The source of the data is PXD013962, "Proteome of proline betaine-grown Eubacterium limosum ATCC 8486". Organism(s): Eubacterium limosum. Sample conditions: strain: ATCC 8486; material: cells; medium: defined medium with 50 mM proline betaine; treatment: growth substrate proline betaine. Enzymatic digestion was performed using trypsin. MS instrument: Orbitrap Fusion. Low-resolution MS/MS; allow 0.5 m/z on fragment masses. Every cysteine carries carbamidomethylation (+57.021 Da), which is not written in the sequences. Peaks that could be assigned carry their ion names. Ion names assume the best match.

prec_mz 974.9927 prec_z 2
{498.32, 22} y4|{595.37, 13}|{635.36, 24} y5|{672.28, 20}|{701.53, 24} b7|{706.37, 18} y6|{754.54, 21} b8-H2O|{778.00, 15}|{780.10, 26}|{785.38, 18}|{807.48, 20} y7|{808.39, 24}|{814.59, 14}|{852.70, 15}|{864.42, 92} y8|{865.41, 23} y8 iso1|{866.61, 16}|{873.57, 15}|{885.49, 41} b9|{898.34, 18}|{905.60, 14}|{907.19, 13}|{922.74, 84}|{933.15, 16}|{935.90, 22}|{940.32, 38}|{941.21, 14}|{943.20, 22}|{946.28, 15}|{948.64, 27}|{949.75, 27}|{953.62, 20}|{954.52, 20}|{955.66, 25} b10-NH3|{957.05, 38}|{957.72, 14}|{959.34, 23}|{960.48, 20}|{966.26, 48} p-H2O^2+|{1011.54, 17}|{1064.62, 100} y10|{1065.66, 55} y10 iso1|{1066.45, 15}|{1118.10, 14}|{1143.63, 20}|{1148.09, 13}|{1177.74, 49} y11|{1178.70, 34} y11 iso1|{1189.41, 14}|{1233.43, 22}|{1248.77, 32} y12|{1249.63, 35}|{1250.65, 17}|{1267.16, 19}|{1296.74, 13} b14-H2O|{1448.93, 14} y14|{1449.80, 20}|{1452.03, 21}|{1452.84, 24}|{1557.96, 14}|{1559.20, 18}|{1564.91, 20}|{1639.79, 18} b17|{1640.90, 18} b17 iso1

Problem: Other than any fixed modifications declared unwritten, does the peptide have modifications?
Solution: No, nothing to report.

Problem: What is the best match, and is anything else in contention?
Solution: ATNVDSLAISIGTAHGMYK
Confidence: confident
Lower-ranked matches: n/a

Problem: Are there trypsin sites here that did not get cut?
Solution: None were missed.

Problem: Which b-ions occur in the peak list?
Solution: b7, b9 and b17.

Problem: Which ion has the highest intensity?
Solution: The signal at m/z 1064.62 corresponds to y10, namely the last 10 residues (SIGTAHGMYK), charge 1+.